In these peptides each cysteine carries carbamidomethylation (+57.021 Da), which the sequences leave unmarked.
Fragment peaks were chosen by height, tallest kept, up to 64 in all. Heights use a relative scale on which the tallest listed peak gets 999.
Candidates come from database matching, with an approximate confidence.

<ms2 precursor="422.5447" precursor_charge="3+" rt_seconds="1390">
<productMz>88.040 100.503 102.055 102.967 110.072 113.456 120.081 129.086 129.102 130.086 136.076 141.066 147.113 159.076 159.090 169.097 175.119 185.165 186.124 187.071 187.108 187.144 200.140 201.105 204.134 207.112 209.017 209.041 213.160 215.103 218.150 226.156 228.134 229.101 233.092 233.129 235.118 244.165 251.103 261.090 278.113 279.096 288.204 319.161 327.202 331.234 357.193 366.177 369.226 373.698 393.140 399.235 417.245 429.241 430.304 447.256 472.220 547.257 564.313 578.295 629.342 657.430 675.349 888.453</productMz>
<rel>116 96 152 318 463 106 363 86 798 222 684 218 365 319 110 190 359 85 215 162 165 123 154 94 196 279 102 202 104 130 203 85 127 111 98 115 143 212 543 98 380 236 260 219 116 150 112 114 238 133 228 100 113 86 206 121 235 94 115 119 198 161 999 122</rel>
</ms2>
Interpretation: VDYNVPMKDGK
ID confidence: almost certain, 99%
Modifications: none; Intensity explained: 38%; Backbone bonds with an ion: 8 of 10; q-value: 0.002
Explained peaks:
Imm-D: 88.040
y1-18: 129.102
y1-17: 130.086
Imm-Y: 136.076
y1: 147.113
y2-18: 186.124
a2: 187.108
y2: 204.134
b2: 215.103
y3: 319.161
int PMK: 357.193
int DYN: 393.140
y4-18: 429.241
y4: 447.256
int PMKD: 472.220
y5: 578.295
y6: 675.349
y8: 888.453

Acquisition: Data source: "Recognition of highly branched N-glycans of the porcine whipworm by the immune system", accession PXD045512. Species of origin: Trichuris suis. The protease used was trypsin. Data acquired on Q Exactive.